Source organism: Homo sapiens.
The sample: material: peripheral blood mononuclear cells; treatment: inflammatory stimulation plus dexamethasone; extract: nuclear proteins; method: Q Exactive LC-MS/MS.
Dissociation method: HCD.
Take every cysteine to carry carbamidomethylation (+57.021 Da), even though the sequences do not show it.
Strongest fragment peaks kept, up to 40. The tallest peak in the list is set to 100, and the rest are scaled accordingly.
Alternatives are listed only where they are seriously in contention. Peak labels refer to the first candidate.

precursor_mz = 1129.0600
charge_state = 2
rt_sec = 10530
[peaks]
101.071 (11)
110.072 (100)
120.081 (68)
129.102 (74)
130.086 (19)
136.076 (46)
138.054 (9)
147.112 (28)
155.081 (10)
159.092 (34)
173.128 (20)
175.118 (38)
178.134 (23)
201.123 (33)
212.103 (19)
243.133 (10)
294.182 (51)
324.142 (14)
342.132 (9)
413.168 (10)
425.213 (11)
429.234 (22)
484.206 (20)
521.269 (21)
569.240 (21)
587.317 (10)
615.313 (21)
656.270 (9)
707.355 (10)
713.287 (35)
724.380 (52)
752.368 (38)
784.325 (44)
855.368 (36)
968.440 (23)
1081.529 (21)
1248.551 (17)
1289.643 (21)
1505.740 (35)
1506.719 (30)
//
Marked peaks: y1 at 147.112; y2 at 294.182; y4 at 569.240; y5 at 656.270; y6 at 713.287; y7 at 784.325; y8 at 855.368; y9 at 968.440; y10 at 1081.529; y14 at 1505.740; b2 at 201.123; b4 at 429.234; b5 at 615.313; b6 at 752.368; b11 at 1289.643; y1-H2O at 129.102; y1-NH3 at 130.086; a2 at 173.128; a5 at 587.317; a6 at 724.380; int. PN at 212.103; int. PNNV at 425.213; imm H at 110.072; imm F at 120.081; imm W at 159.092
Peptide call: LSLDWHPNNVLLAAGSCDFK (0.99)
Chemical formula: C101H153N27O30S
Calculated monoisotopic mass: 2256.0997 Da
Stretches of unproven order: L1-S2, L3-D4, P7-V10, C17-D18